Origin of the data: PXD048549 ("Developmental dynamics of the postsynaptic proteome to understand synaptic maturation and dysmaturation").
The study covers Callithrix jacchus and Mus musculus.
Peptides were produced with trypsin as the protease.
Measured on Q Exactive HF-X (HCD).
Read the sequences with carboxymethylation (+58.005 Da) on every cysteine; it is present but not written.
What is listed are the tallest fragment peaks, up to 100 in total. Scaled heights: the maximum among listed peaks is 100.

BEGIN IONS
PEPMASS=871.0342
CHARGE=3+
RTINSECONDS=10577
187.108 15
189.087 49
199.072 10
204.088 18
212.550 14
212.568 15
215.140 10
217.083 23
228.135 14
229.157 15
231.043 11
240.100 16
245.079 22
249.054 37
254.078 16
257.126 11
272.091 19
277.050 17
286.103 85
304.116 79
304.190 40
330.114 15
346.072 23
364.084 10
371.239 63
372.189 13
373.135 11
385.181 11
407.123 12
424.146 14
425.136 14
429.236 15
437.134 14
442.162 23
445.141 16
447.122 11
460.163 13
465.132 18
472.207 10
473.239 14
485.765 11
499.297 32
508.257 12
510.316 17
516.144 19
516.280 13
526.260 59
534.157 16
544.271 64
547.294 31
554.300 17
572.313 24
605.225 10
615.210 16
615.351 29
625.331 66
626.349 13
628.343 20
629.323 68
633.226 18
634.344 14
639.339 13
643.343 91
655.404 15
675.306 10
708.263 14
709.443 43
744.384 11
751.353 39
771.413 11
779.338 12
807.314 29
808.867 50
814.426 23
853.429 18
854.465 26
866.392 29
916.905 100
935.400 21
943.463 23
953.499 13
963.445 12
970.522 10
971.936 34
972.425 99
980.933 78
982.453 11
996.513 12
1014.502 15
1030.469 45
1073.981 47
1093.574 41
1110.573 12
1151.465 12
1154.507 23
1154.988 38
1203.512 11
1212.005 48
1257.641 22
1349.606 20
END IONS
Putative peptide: STDCSVQTDDEDSAEWEQPVRR
Estimated confidence: 99%
Matched intensity: 42%
Bond coverage: 12 of 21
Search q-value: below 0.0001
Protein match: Bassoon presynaptic cytomatrix protein (BSN, F6T4B8)
Stretches of unproven order: S1-T2, E11-D12, S13-E15, W16-E17, Q18-R22
Fragment matches:
- b2, 189.087
- b3-18, 286.103
- b3, 304.116
- internal-DCS-18, 346.072
- internal-DCS, 364.084
- a4, 437.134
- b4-18, 447.122
- b4, 465.132
- y7^2+, 485.765
- y4-17, 510.316
- b5-18, 534.157
- y10^2+, 629.323
- b6-18, 633.226
- y5, 655.404
- y12^2+, 751.353
- y13^2+, 808.867
- y14^2+, 866.392
- y15^2+, 916.905
- y7-17, 953.499
- y7, 970.522
- y16-18^2+, 971.936
- y16-17^2+, 972.425
- y16^2+, 980.933
- y17^2+, 1030.469
- y18^2+, 1073.981
- y19^2+, 1154.507
- y20-17^2+, 1203.512
- y20^2+, 1212.005
- y10, 1257.641